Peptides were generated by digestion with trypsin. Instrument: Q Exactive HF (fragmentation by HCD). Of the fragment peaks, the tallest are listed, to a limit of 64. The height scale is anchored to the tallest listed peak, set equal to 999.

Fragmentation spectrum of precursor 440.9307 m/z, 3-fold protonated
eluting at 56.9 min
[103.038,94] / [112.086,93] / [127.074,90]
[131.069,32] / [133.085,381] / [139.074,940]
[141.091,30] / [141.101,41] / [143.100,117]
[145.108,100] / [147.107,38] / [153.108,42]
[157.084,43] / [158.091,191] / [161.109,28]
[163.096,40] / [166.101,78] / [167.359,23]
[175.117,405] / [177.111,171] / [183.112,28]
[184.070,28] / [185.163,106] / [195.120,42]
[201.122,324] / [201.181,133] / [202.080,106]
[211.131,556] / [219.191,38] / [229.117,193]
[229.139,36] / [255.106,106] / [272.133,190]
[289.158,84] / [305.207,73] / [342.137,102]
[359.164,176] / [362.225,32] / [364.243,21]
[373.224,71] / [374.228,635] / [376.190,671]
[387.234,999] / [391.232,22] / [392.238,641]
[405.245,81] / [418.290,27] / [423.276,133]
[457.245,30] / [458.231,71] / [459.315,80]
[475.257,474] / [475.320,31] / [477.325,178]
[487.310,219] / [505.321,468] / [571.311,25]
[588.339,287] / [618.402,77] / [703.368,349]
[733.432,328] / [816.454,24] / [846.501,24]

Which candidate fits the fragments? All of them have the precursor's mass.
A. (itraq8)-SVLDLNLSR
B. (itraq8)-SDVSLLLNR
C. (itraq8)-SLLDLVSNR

Answer: C
Count of matched b and y ions: 2 for A, 3 for B and 11 for C.

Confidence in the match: 0.99
Annotated peaks:
112.086 Imm-R-NH3
158.091 y1-NH3
175.117 y1
184.070 int. SN-H2O
201.122 int. LD-CO
202.080 int. SN
229.117 int. LD
272.133 y2-NH3
289.158 y2
305.207 whole tag
359.164 y3-NH3
364.243 a1
376.190 y3
392.238 b1
457.245 y4-H2O
458.231 y4-NH3
475.257 y4
477.325 a2
487.310 b2-H2O
505.321 b2
571.311 y5-NH3
588.339 y5
618.402 b3
703.368 y6
733.432 b4
816.454 y7
846.501 b5